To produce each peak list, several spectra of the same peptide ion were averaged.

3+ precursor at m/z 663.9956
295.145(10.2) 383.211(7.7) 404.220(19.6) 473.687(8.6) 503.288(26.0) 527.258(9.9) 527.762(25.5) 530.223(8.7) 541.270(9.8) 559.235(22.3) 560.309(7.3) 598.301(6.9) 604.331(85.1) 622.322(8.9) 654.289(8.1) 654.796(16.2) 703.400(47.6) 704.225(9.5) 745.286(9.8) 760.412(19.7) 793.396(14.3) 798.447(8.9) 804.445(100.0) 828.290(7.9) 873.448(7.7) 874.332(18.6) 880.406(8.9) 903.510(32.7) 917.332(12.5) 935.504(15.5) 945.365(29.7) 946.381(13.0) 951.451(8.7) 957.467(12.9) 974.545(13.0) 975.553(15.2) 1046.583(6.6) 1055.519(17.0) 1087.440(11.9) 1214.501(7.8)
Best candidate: AVEN[Deamidated]GSADEAAAVTVTVTGAR
Conf.: 99%
Elemental formula: C81H136N24O34; Calculated monoisotopic mass: 1988.9651 Da; Order not fixed by the main ion series: A1-S6, A7-D8, T18-R21
Annotated peaks: [(804.445, "y8"), (604.331, "y6"), (703.400, "y7"), (903.510, "y9"), (945.365, "b10"), (503.288, "y5"), (559.235, "b6"), (404.220, "y4"), (874.332, "b9"), (975.553, "y10+i"), (974.545, "y10"), (946.381, "b10+i"), (1087.440, "b12"), (745.286, "b8"), (951.451, "y20-NH3^2")]

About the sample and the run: Sample species: Zea mays. Spectra were acquired by CID fragmentation.